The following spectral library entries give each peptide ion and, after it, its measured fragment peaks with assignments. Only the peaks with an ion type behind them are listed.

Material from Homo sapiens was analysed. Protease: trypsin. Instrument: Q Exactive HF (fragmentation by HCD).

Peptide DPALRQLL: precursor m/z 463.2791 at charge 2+
132.102 322 y1
185.092 849 a2
213.087 466 b2
284.125 249 b3
341.187 89 b6++
438.282 110 internal PALR
529.345 324 y4
553.307 129 b5
566.339 124 internal PALRQ
642.429 708 y5
681.369 257 b6
696.441 125 y6-NH3
713.467 999 y6
Est. probability: 0.98

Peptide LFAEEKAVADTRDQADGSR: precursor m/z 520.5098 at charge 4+
120.081 999 Imm-F
158.092 52 y1-NH3
175.119 128 y1
233.165 447 a2
261.160 98 b2
302.148 41 y8+++
319.173 399 y3
329.182 48 internal EKA
330.128 41 internal AEE
503.239 369 y9++
596.272 116 y11++
633.293 70 y6
645.804 93 y12++
681.324 140 y13++
809.895 52 y15++
Est. probability: 0.99